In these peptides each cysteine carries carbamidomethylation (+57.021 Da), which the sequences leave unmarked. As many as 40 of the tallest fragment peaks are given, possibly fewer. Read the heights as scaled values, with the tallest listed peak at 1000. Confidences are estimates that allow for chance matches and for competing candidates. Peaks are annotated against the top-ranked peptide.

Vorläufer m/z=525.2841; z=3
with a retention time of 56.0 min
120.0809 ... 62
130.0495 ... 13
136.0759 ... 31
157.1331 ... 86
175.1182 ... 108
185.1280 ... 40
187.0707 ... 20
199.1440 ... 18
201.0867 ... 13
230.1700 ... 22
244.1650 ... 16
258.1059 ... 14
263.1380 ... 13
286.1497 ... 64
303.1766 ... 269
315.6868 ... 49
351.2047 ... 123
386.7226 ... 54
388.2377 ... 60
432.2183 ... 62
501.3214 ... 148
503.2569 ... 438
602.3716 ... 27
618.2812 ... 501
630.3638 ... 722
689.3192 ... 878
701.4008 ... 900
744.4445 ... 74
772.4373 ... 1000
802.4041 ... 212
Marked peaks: y6 at 772.4373, y5 at 701.4008, y5^2 at 351.2047, y1 at 175.1182, int. AI-28 at 157.1331, y4-17^2 at 286.1497, y6^2 at 386.7226, int. AI at 185.1280, Y immonium at 136.0759
Leading candidate: MSRPSSRAIYLHR
Est. probability: 0.75
Observed mass: 1572.830 Da

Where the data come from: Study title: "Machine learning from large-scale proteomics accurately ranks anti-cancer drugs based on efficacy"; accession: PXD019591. Organism: Homo sapiens. Conditions of this sample: material: cancer cell line. Protease: trypsin. Instrument | Q Exactive Plus.